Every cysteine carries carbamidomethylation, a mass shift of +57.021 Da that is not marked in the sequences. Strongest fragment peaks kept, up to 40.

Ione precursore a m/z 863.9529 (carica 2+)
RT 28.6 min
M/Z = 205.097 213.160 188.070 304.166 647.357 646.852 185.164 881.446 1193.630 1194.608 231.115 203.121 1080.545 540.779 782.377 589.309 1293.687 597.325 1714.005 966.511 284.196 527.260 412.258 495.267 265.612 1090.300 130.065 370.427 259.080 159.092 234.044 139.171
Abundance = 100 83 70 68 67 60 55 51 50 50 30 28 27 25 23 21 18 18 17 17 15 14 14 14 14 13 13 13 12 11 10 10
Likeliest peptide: IVAQGPTNQGLNVMVW
Estimated confidence: 90%
PTMs: none | Chemical formula: C77H123N21O22S | Precursor error: +2.3 ppm | Intensity explained: 46% | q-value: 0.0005 | Source protein: ADAMTS-like protein 2 (Adamtsl2, Q7TSK7) | Protein positions: 300-315 | Organism: Mus musculus | Measured neutral mass: 1725.891 Da
What each peak is:
y1	205.10
y2	304.17
b2	213.16
b3	284.20
b4	412.26
b10	966.51
b12	1193.63
a2	185.16
int. VM-CO	203.12
int. VM	231.12
Imm-W	159.09

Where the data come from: Sample organism: Mus musculus. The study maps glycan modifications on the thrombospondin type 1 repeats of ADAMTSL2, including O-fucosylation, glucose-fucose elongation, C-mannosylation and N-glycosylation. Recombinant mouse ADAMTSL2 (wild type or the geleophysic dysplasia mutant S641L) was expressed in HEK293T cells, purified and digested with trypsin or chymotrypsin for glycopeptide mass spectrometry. Experimental condition: strain: HEK293T (expression host); material: purified recombinant ADAMTSL2-Myc-6xHis protein. The peptides result from digestion with chymotrypsin. MS2 spectra: HCD, acquired on Q Exactive.